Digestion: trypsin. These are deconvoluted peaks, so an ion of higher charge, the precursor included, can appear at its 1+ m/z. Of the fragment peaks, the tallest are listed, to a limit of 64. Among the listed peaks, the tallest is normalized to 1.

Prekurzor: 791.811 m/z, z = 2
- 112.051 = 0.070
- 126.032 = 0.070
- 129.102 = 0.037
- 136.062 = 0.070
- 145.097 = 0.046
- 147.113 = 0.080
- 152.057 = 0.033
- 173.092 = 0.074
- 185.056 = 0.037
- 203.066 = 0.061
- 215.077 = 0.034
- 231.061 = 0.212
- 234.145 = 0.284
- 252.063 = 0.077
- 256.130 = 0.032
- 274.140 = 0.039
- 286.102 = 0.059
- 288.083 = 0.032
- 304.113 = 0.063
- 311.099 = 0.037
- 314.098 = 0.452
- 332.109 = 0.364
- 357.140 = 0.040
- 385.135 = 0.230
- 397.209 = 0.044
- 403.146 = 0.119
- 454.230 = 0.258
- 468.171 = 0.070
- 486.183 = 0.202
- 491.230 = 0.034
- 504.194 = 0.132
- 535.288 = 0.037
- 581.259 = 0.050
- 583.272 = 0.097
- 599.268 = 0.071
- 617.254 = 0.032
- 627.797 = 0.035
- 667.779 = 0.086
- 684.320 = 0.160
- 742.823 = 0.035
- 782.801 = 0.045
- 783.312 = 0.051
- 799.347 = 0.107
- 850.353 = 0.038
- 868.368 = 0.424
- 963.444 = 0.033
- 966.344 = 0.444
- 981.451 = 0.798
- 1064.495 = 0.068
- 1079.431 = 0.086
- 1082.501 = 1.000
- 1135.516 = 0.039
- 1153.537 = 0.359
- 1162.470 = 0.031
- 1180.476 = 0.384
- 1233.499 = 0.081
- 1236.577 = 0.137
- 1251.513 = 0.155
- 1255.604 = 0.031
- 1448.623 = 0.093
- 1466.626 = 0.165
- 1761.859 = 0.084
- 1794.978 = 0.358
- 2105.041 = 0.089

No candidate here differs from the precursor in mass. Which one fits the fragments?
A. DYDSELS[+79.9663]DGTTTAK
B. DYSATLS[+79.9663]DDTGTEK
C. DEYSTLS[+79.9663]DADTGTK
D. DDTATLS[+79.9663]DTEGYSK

DDTATLS[+79.9663]DTEGYSK, choice D.

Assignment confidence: almost certain
What each peak is: 129.102 (y1-H2O); 145.097 (internal TA-CO); 147.113 (y1); 173.092 (internal TA); 203.066 (a2); 231.061 (b2); 234.145 (y2); 256.130 (internal TAT-H2O); 274.140 (internal TAT); 304.113 (a3); 314.098 (b3-H2O); 332.109 (b3); 385.135 (b4-H2O); 397.209 (y3); 403.146 (b4); 454.230 (y4); 486.183 (b5-H2O); 491.230 (y9-H3PO4++); 504.194 (b5); 583.272 (y5); 599.268 (b6-H2O); 627.797 (y12-H3PO4++); 667.779 (y12-H2O++); 684.320 (y6); 742.823 (precursor-H3PO4++); 782.801 (precursor-H2O++); 783.312 (precursor-H2O++ M+1); 799.347 (y7); 868.368 (y8-H3PO4); 966.344 (y8); 981.451 (y9-H3PO4); 1079.431 (y9); 1082.501 (y10-H3PO4); 1153.537 (y11-H3PO4); 1162.470 (y10-H2O); 1180.476 (y10); 1233.499 (y11-H2O); 1251.513 (y11)